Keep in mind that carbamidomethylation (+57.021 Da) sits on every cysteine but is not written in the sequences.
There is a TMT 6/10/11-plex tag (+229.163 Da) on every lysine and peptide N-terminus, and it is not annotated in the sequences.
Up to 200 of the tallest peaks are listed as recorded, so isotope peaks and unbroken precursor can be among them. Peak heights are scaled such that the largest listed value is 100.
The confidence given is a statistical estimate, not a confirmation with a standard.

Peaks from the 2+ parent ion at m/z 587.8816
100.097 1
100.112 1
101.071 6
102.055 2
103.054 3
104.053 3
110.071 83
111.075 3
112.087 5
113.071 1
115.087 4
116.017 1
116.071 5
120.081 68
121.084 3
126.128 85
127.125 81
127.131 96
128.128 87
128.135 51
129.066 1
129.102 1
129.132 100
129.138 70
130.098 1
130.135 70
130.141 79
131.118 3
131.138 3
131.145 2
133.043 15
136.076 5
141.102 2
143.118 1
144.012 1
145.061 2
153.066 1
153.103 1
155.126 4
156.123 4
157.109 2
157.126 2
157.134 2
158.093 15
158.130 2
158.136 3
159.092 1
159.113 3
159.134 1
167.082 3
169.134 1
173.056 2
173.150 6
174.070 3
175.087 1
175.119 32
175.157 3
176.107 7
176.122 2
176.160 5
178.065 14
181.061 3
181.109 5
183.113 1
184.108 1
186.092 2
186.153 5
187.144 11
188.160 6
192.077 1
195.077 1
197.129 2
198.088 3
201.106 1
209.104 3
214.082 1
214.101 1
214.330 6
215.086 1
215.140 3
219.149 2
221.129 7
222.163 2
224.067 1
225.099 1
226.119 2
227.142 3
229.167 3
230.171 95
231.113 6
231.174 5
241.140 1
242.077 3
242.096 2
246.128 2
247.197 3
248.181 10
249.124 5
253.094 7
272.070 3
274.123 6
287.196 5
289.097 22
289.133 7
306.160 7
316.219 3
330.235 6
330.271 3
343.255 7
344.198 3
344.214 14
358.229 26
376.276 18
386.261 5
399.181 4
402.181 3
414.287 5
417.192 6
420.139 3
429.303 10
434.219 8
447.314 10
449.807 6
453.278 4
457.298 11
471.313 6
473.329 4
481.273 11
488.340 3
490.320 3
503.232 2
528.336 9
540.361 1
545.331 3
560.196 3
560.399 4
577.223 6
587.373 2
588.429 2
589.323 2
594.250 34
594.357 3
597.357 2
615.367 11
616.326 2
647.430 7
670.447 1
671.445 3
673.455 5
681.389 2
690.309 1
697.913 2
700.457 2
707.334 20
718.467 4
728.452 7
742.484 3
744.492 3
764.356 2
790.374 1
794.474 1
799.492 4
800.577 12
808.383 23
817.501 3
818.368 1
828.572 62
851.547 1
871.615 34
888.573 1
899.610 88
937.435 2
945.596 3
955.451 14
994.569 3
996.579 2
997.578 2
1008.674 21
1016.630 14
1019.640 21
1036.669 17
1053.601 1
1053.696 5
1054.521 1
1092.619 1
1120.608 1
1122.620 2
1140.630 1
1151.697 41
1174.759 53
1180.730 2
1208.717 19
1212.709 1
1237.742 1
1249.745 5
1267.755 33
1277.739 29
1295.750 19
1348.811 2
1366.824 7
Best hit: GGLASLAK (0.90)
PTMs: only the fixed ones | Elemental formula: C47[13C]8H97N11[15N]2O14 | Monoisotopic mass: 1173.7487 Da | Explained intensity: 45% | Bonds covered: 7 of 7 | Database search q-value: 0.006 | Protein match: Transcription factor IIIB 90 kDa subunit (BRF1, Q92994) | Location: 341-348 | Precursor neutral mass: 1173.749 Da
Assigned peaks:
376.28: y(1)
447.31: y(2)
560.40: y(3)
647.43: y(4)
718.47: y(5)
888.57: y(7)
344.21: b(2)
457.30: b(3)
528.34: b(4)
615.37: b(5)
728.45: b(6)
799.49: b(7)
700.46: y(5)-H2O
597.36: b(5)-H2O
316.22: a(2)
429.30: a(3)
587.37: a(5)
1174.76: precursor
230.17: intact tag
126.13: tag reporter
127.13: tag reporter
127.13: tag reporter
128.13: tag reporter
128.14: tag reporter
129.13: tag reporter
129.14: tag reporter
130.14: tag reporter
130.14: tag reporter
131.14: tag reporter
131.15: tag reporter
231.17: intact tag M+1

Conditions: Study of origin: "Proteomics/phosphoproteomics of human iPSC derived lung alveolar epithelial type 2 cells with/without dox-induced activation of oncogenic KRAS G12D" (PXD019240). Sample from Homo sapiens. Sample details: strain: iPSC line with NKX2-1 GFP and SFTPC tdTomato reporters; material: iPSC-derived alveolar epithelial type 2 cells; genotype: doxycycline-inducible KRAS G12D in AAVS1; extract: whole proteome; tmt mix: doxycycline vs vehicle. Digestion: trypsin. Spectra were acquired on Q Exactive HF-X. Fragment peaks have been charge-reduced to 1+ wherever their charge could be determined.